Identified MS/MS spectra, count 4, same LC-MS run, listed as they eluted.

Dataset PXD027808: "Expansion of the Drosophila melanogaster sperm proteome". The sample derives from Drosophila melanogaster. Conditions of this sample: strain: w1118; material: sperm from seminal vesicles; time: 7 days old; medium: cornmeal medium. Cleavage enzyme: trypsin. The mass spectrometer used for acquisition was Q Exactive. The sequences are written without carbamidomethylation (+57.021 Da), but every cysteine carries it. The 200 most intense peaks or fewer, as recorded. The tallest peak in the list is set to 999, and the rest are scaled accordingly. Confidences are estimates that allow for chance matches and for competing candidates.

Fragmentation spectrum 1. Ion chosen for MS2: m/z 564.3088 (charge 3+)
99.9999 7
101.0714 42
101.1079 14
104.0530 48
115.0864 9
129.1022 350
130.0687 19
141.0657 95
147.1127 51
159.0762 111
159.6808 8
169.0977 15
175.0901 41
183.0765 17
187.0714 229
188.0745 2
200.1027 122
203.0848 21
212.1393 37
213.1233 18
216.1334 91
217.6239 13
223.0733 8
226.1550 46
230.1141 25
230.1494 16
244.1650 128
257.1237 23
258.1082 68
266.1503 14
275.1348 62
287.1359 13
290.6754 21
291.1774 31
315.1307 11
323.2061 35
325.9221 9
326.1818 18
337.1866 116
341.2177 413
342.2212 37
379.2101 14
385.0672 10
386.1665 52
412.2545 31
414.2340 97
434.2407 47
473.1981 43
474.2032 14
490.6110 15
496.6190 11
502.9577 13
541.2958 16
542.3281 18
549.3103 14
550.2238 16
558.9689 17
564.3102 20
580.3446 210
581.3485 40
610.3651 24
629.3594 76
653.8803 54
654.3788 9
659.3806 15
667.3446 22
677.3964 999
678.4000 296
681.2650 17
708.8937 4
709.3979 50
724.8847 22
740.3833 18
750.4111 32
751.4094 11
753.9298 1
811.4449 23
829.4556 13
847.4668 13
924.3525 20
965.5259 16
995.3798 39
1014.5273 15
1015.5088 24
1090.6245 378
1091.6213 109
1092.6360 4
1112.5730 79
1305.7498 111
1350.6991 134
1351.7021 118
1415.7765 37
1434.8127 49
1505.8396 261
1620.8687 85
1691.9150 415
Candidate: ADAQSKPSTKPPAAPPK
ID confidence: 0.99
Also possible: n/a
Monoisotopic mass: 1689.9050 Da | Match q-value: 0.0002
Identified fragments:
| m/z | ion |
|---|---|
| 101.0714 | imm(Q) |
| 101.1079 | imm(K) |
| 129.1022 | y1-H2O |
| 147.1127 | y1 |
| 159.0762 | a2 |
| 169.0977 | internal PA |
| 187.0714 | b2 |
| 188.0745 | b2 M+1 |
| 200.1027 | internal AQ |
| 212.1393 | internal TK-H2O |
| 216.1334 | internal SK |
| 226.1550 | y2-H2O |
| 230.1141 | a3 |
| 230.1494 | internal TK |
| 244.1650 | y2 |
| 258.1082 | b3 |
| 266.1503 | internal PPA |
| 287.1359 | internal AQS |
| 290.6754 | y6++ |
| 315.1307 | internal DAQ |
| 323.2061 | y3-H2O |
| 337.1866 | internal PPAA |
| 341.2177 | y3 |
| 342.2212 | y3 M+1 |
| 386.1665 | b4 |
| 412.2545 | y4 |
| 414.2340 | internal KPST |
| 434.2407 | internal PPAAP |
| 473.1981 | b5 |
| 474.2032 | b5 M+1 |
| 564.3102 | precursor+++ |
| 580.3446 | y6 |
| 581.3485 | y6 M+1 |
| 667.3446 | b14-NH3++ |
| 677.3964 | y7 |
| 678.4000 | y7 M+1 |
| 708.8937 | y14-NH3++ |
| 1014.5273 | b10 |
| 1090.6245 | y11 |
| 1091.6213 | y11 M+1 |
| 1305.7498 | y13 |
| 1350.6991 | b14 |
| 1351.7021 | b14 M+1 |

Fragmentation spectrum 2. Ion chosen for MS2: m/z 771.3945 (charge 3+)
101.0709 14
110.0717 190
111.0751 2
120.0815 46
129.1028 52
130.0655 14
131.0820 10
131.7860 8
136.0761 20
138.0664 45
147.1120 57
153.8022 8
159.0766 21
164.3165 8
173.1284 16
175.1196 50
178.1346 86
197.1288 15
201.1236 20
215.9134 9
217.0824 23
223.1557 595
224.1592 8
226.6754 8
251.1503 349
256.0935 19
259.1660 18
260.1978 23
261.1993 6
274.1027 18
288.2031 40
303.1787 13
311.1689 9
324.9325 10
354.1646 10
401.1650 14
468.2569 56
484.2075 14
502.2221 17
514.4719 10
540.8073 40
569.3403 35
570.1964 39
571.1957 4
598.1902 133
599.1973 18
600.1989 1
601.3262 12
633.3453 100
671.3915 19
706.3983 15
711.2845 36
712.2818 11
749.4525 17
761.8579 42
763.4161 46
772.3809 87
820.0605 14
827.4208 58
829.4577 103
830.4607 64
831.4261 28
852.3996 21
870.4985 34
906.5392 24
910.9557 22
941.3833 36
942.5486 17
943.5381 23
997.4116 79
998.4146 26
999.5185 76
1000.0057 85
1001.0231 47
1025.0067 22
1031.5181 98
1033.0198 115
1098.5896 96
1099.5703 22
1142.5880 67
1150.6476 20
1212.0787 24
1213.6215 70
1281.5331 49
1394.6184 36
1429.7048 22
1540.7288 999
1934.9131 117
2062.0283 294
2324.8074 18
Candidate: HIPSSETFSLATTLGHPM[Oxidation]TIR
ID confidence: 0.90
Also possible: n/a
Monoisotopic mass: 2311.1631 Da | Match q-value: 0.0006 | Organism: Drosophila melanogaster
Identified fragments:
| m/z | ion |
|---|---|
| 110.0717 | imm(H) |
| 111.0751 | imm(H) M+1 |
| 120.0815 | imm(F) |
| 175.1196 | y1 |
| 223.1557 | a2 |
| 224.1592 | a2 M+1 |
| 251.1503 | b2 |
| 288.2031 | y2 |
| 401.1650 | internal PSSE |
| 569.3403 | y5-CH4SO |
| 633.3453 | y5 |
| 706.3983 | y6-CH4SO |
| 763.4161 | y7-CH4SO |
| 827.4208 | y7 |
| 831.4261 | y15++ |
| 999.5185 | y19-CH4SO++ |
| 1031.5181 | y19++ |
| 1142.5880 | y10 |
| 1213.6215 | y11 |
| 2062.0283 | y19 |

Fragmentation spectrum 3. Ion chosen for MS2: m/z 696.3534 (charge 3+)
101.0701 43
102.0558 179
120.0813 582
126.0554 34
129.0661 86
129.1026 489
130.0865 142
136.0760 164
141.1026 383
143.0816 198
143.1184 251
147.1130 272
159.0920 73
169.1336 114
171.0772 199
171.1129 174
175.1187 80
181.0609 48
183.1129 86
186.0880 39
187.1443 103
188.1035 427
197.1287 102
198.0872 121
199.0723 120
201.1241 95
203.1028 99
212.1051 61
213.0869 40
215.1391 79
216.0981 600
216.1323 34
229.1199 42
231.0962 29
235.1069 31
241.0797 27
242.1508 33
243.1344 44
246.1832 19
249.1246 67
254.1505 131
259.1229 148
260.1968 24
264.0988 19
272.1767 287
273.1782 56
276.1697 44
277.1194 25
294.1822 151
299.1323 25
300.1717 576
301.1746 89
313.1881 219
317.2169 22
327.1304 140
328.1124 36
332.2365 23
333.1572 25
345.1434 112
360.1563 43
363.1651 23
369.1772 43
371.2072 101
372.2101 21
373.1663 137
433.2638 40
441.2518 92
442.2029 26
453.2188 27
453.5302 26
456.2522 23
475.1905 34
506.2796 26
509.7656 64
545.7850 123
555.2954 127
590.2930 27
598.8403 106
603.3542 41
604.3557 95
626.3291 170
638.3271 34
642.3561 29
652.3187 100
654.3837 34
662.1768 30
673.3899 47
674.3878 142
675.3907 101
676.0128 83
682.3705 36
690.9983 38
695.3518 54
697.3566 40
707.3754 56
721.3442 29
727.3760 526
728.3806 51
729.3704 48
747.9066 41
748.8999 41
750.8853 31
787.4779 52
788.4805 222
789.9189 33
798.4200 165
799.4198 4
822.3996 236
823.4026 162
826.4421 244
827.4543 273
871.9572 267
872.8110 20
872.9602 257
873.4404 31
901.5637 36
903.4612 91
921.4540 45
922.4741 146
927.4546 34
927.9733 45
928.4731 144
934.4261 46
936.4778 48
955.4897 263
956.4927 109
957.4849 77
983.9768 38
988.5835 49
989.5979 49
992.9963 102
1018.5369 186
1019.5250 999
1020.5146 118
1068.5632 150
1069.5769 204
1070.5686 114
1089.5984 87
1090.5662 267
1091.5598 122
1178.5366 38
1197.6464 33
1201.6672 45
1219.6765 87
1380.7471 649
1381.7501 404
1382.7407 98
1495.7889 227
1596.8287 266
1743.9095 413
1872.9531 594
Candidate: NTEFTNPSKLEVTANFFK
ID confidence: 0.99
Also possible: n/a
Monoisotopic mass: 2086.0371 Da | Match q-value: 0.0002 | Organism: Drosophila melanogaster
Identified fragments:
| m/z | ion |
|---|---|
| 102.0558 | imm(E) |
| 120.0813 | imm(F) |
| 129.1026 | y1-H2O |
| 130.0865 | y1-NH3 |
| 147.1130 | y1 |
| 188.1035 | a2 |
| 198.0872 | b2-H2O |
| 199.0723 | b2-NH3 |
| 216.0981 | b2 |
| 276.1697 | y2-H2O |
| 294.1822 | y2 |
| 313.1881 | internal PSK |
| 327.1304 | b3-H2O |
| 328.1124 | b3-NH3 |
| 333.1572 | internal ANF |
| 345.1434 | b3 |
| 363.1651 | internal FTN |
| 441.2518 | y3 |
| 475.1905 | b4-NH3 |
| 555.2954 | y4 |
| 598.8403 | y10++ |
| 626.3291 | y5 |
| 642.3561 | y11++ |
| 654.3837 | internal PSKLEV |
| 682.3705 | y12-NH3++ |
| 727.3760 | y6 |
| 728.3806 | y6 M+1 |
| 747.9066 | y13++ |
| 789.9189 | y14-NH3++ |
| 798.4200 | y14++ |
| 826.4421 | y7 |
| 871.9572 | y15++ |
| 927.9733 | y16-NH3++ |
| 936.4778 | y16++ |
| 955.4897 | y8 |
| 956.4927 | y8 M+1 |
| 1068.5632 | y9 |
| 1380.7471 | y12 |
| 1381.7501 | y12 M+1 |

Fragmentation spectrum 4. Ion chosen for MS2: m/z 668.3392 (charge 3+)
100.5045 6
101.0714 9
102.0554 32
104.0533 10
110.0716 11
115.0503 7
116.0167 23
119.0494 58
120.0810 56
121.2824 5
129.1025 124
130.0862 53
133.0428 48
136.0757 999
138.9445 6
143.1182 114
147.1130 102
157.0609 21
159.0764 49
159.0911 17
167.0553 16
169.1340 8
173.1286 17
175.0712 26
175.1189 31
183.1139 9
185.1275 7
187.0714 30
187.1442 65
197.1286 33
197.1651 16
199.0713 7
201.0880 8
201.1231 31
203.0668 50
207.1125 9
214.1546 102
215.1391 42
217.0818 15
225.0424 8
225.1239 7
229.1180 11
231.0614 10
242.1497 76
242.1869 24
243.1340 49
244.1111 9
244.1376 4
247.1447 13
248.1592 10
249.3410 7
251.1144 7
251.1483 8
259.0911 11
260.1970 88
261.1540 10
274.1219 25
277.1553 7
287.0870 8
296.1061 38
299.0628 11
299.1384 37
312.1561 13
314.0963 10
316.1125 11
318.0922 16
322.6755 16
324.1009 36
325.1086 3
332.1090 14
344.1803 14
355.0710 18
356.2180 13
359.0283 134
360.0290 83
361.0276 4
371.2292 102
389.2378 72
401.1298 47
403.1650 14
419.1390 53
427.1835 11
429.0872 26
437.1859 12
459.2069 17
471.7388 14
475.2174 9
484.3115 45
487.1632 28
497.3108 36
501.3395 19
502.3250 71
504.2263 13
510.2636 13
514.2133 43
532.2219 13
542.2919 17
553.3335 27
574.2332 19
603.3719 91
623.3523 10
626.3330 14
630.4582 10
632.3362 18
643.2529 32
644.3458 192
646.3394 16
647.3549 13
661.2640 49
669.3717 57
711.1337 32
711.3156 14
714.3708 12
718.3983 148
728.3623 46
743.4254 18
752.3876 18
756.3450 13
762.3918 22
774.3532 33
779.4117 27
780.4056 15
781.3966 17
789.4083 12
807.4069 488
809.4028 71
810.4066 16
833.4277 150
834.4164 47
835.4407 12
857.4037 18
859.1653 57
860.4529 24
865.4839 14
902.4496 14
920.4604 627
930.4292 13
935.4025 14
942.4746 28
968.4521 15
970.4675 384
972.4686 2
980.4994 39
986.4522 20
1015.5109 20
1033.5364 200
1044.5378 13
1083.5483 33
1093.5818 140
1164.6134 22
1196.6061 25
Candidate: KLELCYYLSDDTIEIK
ID confidence: 0.99
Also possible: n/a
Monoisotopic mass: 2001.9969 Da | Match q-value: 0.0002
Identified fragments:
| m/z | ion |
|---|---|
| 102.0554 | imm(E) |
| 129.1025 | y1-H2O |
| 130.0862 | y1-NH3 |
| 133.0428 | imm(C(cam)) |
| 136.0757 | imm(Y) |
| 147.1130 | y1 |
| 173.1286 | internal LS-CO |
| 175.0712 | internal SD-CO |
| 183.1139 | internal LS-H2O |
| 187.1442 | internal TI-CO |
| 197.1286 | internal TI-H2O |
| 199.0713 | internal DT-H2O |
| 201.1231 | internal LS |
| 203.0668 | internal SD |
| 215.1391 | internal TI |
| 217.0818 | internal DT |
| 225.1239 | internal LE-H2O |
| 231.0614 | internal DD |
| 242.1869 | b2 |
| 243.1340 | internal LE |
| 244.1376 | internal LE M+1 |
| 260.1970 | y2 |
| 274.1219 | internal LC |
| 277.1553 | internal YL |
| 296.1061 | internal CY-CO |
| 314.0963 | internal DDT-H2O |
| 318.0922 | internal SDD |
| 322.6755 | b5++ |
| 324.1009 | internal CY |
| 332.1090 | internal DDT |
| 344.1803 | internal TIE |
| 356.2180 | internal LEL |
| 371.2292 | b3 |
| 389.2378 | y3 |
| 403.1650 | internal ELC |
| 419.1390 | internal SDDT |
| 437.1859 | internal LCY |
| 459.2069 | internal DTIE |
| 484.3115 | b4 |
| 487.1632 | internal CYY |
| 502.3250 | y4 |
| 603.3719 | y5 |
| 626.3330 | b5-H2O |
| 644.3458 | b5 |
| 718.3983 | y6 |
| 779.4117 | a6 |
| 789.4083 | b6-H2O |
| 807.4069 | b6 |
| 833.4277 | y7 |
| 902.4496 | y8-H2O |
| 920.4604 | y8 |
| 942.4746 | a7 |
| 970.4675 | b7 |
| 1033.5364 | y9 |
| 1083.5483 | b8 |
| 1196.6061 | y10 |